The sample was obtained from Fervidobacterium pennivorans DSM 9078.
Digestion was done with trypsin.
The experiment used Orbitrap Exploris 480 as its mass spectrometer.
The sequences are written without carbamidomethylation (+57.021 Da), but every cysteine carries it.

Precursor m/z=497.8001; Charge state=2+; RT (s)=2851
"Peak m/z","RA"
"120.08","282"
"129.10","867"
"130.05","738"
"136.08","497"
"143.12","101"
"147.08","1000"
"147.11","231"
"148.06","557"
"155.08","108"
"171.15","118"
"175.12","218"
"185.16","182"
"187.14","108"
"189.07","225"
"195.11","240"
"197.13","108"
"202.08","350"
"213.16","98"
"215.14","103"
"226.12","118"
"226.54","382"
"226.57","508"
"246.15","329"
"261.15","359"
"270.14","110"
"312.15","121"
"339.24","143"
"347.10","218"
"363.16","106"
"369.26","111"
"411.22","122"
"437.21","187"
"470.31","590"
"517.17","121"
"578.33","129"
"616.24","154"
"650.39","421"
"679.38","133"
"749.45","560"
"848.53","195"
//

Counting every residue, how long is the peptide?
Length: 9 residues.

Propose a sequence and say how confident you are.
KPLPDVVVQ
Conf.: confident

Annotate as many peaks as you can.
130.05,y1-NH3+
147.08,y1+
246.15,y2+
312.15,internal-PDV
339.24,b3+
411.22,internal-PDVV
650.39,b6+
749.45,b7+
848.53,b8+